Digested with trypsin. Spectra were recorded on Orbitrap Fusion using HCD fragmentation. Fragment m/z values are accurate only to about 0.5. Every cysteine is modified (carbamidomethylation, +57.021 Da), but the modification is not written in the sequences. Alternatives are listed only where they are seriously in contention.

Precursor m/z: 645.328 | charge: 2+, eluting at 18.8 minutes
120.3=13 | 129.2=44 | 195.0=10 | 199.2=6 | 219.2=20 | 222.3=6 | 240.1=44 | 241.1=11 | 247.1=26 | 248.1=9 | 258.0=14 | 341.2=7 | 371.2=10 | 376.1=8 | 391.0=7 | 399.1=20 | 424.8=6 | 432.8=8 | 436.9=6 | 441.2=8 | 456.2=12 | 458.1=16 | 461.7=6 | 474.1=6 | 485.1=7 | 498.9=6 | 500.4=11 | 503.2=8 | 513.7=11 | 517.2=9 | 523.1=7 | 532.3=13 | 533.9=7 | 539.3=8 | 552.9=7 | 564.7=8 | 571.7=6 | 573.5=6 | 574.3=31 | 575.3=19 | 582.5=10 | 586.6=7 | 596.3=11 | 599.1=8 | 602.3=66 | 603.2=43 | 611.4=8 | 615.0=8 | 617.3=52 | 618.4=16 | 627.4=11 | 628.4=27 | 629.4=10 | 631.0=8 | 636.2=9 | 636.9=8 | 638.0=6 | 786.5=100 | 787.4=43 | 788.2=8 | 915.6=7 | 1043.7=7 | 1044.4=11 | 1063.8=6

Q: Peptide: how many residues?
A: Peptide length = 12 residues.

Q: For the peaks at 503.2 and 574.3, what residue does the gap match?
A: Measured gap 71.1 versus residue mass 71.0: a match to alanine (A).

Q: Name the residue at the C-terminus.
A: Arginine [R].

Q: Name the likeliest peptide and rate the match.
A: FVEKPDAAGAER (secure)

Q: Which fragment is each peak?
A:
503.2 y5
574.3 y6
786.5 y8
1043.7 y10
247.1 b2
376.1 b3
915.6 b9
219.2 a2
573.5 a5
458.1 y9(2+) or b9(2+)
636.2 prec-H2O(2+)

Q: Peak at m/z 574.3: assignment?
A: m/z 574.3 is identified as y6, representing the last 6 residues (AAGAER), charge 1+.